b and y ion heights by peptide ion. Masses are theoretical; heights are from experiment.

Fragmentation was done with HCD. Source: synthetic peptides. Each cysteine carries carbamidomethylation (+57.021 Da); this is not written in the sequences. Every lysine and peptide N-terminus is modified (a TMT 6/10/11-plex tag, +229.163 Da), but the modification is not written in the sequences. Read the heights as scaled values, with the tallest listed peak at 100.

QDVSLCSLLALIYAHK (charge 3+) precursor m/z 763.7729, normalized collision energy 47
257.171, 26% <y_2++>; 292.690, 6% <y_3++>; 358.229, 9% <b_1>; 374.221, 3% <y_4++>
376.276, 100% <y_1>; 473.256, 59% <b_2>; 513.335, 58% <y_2>; 572.324, 40% <b_3>
584.372, 30% <y_3>; 659.356, 83% <b_4>; 747.435, 24% <y_4>; 772.440, 44% <b_5>
860.519, 8% <y_5>; 932.471, 19% <b_6>; 973.603, 3% <y_6>; 1019.503, 34% <b_7>
1044.640, 5% <y_7>; 1132.587, 14% <b_8>; 1245.671, 4% <b_9>

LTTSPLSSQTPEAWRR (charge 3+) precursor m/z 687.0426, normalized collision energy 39
175.119, 64% <y_1>; 294.672, 34% <y_4++>; 331.220, 4% <y_2>; 343.254, 27% <b_1>
407.720, 28% <y_6++>; 444.302, 14% <b_2>; 458.243, 9% <y_7++>; 522.273, 3% <y_8++>
545.350, 18% <b_3>; 565.789, 7% <y_9++>; 609.305, 7% <y_10++>; 632.382, 100% <b_4>
714.373, 12% <y_12++>; 757.889, 9% <y_13++>; 808.413, 7% <y_14++>; 814.432, 22% <y_6>
842.518, 26% <b_6>; 858.937, 17% <y_15++>; 915.480, 12% <y_7>; 929.551, 14% <b_7>
943.004, 8% <b_15++>; 1016.583, 7% <b_8>; 1144.641, 6% <b_9>

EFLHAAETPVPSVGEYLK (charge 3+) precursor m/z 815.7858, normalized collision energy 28
376.276, 23% <y_1>; 378.716, 23% <b_4++>; 414.234, 30% <b_5++>; 449.753, 28% <b_6++>
469.281, 2% <y_6++>; 489.360, 18% <y_2>; 506.281, 2% <b_2>; 514.274, 58% <b_7++>
561.324, 100% <y_8++>; 564.798, 89% <b_8++>; 610.858, 1% <y_9++>; 613.324, 26% <b_9++>
619.365, 9% <b_3>; 652.423, 18% <y_3>; 659.384, 12% <y_10++>; 662.859, 73% <b_10++>
709.908, 4% <y_11++>; 711.385, 2% <b_11++>; 754.901, 5% <b_12++>; 756.424, 9% <b_4>
781.466, 7% <y_4>; 804.435, 4% <b_13++>; 827.461, 8% <b_5>; 832.946, 2% <b_14++>
838.487, 34% <y_5>; 845.467, 1% <y_14++>; 897.467, 3% <b_15++>; 898.498, 5% <b_6>
937.556, 7% <y_6>; 978.999, 2% <b_16++>; 1024.588, 5% <y_7>; 1027.541, 8% <b_7>
1121.640, 63% <y_8>; 1128.589, 12% <b_8>; 1220.709, 3% <y_9>; 1317.762, 16% <y_10>
1324.710, 13% <b_10>; 1418.809, 2% <y_11>

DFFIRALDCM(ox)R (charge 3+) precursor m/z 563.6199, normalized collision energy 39
175.119, 24% <y_1>; 345.197, 29% <b_1>; 454.763, 24% <b_5++>; 482.185, 10% <y_3>
490.282, 5% <b_6++>; 492.266, 28% <b_2>; 546.824, 10% <b_7++>; 597.212, 3% <y_4>
604.337, 100% <b_8++>; 639.334, 40% <b_3>; 672.831, 2% <y_10++>; 684.353, 16% <b_9++>
710.296, 2% <y_5>; 752.418, 7% <b_4>; 757.870, 2% <b_10++>; 781.333, 2% <y_6>

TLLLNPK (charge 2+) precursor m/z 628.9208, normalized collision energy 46
331.218, 99% <b_1>; 376.276, 38% <y_1>; 444.302, 99% <b_2>; 473.328, 100% <y_2>
557.386, 73% <b_3>; 587.371, 11% <y_3>; 670.470, 18% <b_4>; 700.456, 5% <y_4>
784.513, 9% <b_5>; 813.540, 2% <y_5>; 926.624, 1% <y_6>

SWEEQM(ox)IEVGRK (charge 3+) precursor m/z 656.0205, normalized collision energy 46
295.203, 5% <y_3++>; 317.202, 68% <b_1>; 344.737, 35% <y_4++>; 376.276, 89% <y_1>
409.258, 8% <y_5++>; 465.800, 9% <y_6++>; 503.282, 46% <b_2>; 589.398, 13% <y_3>
632.324, 100% <b_3>; 688.467, 17% <y_4>; 761.367, 82% <b_4>; 817.509, 12% <y_5>
889.425, 54% <b_5>; 930.593, 14% <y_6>; 1036.461, 4% <b_6>; 1590.778, 9% <b_11>

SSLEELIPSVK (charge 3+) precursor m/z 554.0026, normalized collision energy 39
317.202, 2% <b_1>; 330.218, 33% <y_4++>; 376.276, 30% <y_1>; 404.234, 5% <b_2>
475.344, 23% <y_2>; 517.318, 11% <b_3>; 562.376, 40% <y_3>; 646.361, 25% <b_4>
659.429, 98% <y_4>; 775.404, 100% <b_5>; 888.488, 56% <b_6>; 1001.572, 7% <b_7>